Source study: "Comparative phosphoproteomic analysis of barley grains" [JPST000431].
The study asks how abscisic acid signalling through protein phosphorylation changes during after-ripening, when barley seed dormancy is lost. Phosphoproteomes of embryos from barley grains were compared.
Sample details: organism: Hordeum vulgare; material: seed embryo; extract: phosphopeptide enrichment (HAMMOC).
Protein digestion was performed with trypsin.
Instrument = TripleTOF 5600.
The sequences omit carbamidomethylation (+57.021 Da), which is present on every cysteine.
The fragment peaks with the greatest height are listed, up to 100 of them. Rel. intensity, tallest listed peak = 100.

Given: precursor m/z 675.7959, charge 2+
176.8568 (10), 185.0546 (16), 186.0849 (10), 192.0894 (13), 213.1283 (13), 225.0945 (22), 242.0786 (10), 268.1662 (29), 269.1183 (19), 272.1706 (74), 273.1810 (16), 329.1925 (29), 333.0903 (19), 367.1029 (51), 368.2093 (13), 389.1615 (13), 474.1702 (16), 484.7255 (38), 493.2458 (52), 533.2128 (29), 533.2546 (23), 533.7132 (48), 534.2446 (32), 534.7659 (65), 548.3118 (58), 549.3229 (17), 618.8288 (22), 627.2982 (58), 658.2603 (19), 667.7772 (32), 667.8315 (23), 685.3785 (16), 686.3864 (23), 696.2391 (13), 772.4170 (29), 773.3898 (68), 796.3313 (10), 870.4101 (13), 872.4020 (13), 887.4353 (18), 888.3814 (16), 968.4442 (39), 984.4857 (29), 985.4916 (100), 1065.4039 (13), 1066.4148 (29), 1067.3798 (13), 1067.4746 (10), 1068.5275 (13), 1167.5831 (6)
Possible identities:
#1 NAT[+79.9663]PDSHYIPR	near certain
Mods: phosphorylation on T3
Molecular formula: C55H84N17O21P
Calculated monoisotopic mass: 1349.5765 Da
Error: +0.5 ppm
Order not fixed by the main ion series: N1-A2, Y8-I9, P10-R11
Fragment assignments: 272.1706 = y2, 548.3118 = y4, 367.1029 = b3, 772.4170 = y6, 984.4857 = y8, 887.4353 = y7, 685.3785 = y5, 870.4101 = y7-NH3, 186.0849 = b2